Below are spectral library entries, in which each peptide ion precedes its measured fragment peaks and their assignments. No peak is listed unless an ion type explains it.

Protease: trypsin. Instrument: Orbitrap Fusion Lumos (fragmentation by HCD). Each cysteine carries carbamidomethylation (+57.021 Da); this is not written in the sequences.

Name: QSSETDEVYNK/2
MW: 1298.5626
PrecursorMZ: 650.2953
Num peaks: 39
102.06 102 E immonium
129.10 551 y1-H2O
130.09 169 y1-NH3
136.08 318 Y immonium
147.11 619 y1
188.10 163 a2
198.09 230 b2-H2O
199.07 403 b2-NH3
216.10 171 b2
217.08 376 internal-SE
244.13 298 y2-NH3
245.08 151 internal-DE
261.16 803 y2
278.11 169 internal-YN
286.10 114 b3-NH3
344.15 177 internal-DEV
346.13 206 internal-ETD
407.19 105 y3-NH3
414.17 99 b4-H2O
415.15 179 b4-NH3
424.22 999 y3
445.20 119 internal-TDEV
516.20 141 b5-NH3
523.29 375 y4
630.24 276 b6-H2O
631.23 123 b6-NH3
634.33 103 y5-H2O
641.29 975 p-H2O++
652.33 305 y5
759.29 656 b7-H2O
760.27 99 b7-NH3
767.36 470 y6
858.35 498 b8-H2O
868.42 812 y7
979.45 137 y8-H2O
997.46 220 y8
1021.42 195 b9-H2O
1084.49 470 y9
1171.53 209 y10
Match confidence: confident, 99%

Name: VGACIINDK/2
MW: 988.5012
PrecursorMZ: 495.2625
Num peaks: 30
129.07 34 internal-GA
129.10 169 a2
130.09 36 y1-NH3
133.04 104 C(cam) immonium
147.11 75 y1
157.10 383 b2
204.08 26 internal-AC-CO
228.14 105 b3
230.08 23 internal-ND
232.08 104 internal-AC
262.14 101 y2
289.10 168 internal-GAC
343.17 25 internal-IND
345.16 62 internal-ACI
359.16 79 y3-NH3
376.19 376 y3
381.70 115 y6++
387.21 33 internal-CII
388.17 46 b4
402.18 141 internal-GACI
472.24 37 y4-NH3
473.26 22 a5
489.27 502 y4
501.26 28 b5
602.36 418 y5
745.36 37 y6-NH3
762.39 429 y6
833.43 265 y7
873.43 34 y8-NH3
890.45 999 y8
Match confidence: confident, 99%